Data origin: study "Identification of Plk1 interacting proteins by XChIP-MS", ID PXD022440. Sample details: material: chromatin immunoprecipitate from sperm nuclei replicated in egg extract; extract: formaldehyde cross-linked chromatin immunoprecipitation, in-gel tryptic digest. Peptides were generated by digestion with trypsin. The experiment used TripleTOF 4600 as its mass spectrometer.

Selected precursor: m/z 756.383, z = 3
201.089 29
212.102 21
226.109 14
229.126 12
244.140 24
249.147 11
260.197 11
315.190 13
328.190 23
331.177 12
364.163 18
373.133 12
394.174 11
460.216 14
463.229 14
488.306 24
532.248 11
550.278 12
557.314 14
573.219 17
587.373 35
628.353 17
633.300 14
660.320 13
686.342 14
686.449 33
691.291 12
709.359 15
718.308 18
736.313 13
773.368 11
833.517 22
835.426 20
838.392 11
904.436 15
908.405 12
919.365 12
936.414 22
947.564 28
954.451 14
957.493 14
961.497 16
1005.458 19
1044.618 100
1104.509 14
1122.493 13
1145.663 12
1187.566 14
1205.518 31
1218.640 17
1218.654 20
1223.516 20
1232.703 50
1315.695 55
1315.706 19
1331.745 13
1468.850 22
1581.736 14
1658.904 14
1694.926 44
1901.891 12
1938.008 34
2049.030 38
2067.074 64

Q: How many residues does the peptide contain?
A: Its length is 20 residues.

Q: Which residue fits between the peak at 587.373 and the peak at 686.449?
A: Here the gap is 99.076, a match for valine (V) with its residue mass of 99.068.

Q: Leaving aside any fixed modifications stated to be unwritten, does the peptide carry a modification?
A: No, nothing to report.

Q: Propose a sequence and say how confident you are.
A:
1. AEENEPEHVSTPNFVVEVLK: 0.99

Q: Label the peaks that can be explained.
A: {"260.197": "y_2", "488.306": "y_4", "587.373": "y_5", "686.449": "y_6", "833.517": "y_7", "947.564": "y_8", "1044.618": "y_9", "1145.663": "y_10", "1232.703": "y_11", "1331.745": "y_12", "1468.850": "y_13", "1694.926": "y_15", "1938.008": "y_17", "2067.074": "y_18", "201.089": "b_2", "573.219": "b_5", "1122.493": "b_10", "1223.516": "b_11", "2049.030": "y_18-H2O", "919.365": "b_8-NH3", "1205.518": "b_11-H2O", "212.102": "PN internal", "328.190": "VVE internal", "364.163": "PEH internal", "557.314": "PNFVV internal"}

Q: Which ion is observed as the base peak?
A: The identity of the m/z 1044.618 peak is y_9: the last 9 residues (PNFVVEVLK), charge 1+.